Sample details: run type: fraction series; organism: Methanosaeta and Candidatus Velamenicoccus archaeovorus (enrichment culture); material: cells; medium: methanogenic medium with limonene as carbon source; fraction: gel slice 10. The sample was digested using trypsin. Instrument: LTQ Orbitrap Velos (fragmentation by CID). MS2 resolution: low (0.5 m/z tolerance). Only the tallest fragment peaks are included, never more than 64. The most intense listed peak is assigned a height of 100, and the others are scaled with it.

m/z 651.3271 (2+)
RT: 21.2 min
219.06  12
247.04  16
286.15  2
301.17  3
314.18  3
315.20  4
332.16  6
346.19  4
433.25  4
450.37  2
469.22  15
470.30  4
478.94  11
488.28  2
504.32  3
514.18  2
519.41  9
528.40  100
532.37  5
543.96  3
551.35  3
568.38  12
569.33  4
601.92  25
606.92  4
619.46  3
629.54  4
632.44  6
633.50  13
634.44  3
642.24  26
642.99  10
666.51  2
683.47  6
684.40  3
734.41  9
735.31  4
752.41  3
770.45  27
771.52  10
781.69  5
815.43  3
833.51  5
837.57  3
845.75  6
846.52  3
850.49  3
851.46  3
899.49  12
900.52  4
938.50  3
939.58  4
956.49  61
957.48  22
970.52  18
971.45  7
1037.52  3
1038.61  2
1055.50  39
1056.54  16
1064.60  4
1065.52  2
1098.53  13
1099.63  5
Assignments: y3 +QGK (332.16); y4 +H (469.22); y5 +V (568.38); y6 +D (683.47); y7 +S (770.45); y8 +E (899.49); y8^2+ (450.37); y9 +G (956.49); y9^2+ (478.94); y10 +V (1055.50); y10^2+ (528.40); y11^2+ +F (601.92); b3 +VFV (346.19); b5 +GE (532.37); b6 +S (619.46); b7 +D (734.41); b8 +V (833.51); b9 +H (970.52); b10 +Q (1098.53); y3-H2O (314.18); y3-NH3 (315.20); y5-NH3 (551.35); y7-H2O (752.41); y9-H2O (938.50); y10-H2O (1037.52); y10-H2O^2+ (519.41); b8-H2O (815.43); a2 (219.06); a5 (504.32); precursor-H2O^2+ (642.24); y4 isotope (470.30); y5 isotope (569.33); y6 isotope (684.40); b7 isotope (735.31); y7 isotope (771.52); y8 isotope (900.52); y9 isotope (957.48); b9 isotope (971.45); y10 isotope (1056.54); b10 isotope (1099.63)
Proposed peptide: VFVGESDVHQGK (almost certain)
Molecular formula: C57H88N16O19
Theoretical neutral mass: 1300.6412 Da
Precursor mass error: -1.2 ppm
Cleavages seen: 10 of 11
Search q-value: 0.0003
Order not fixed by the main ion series: G11-K12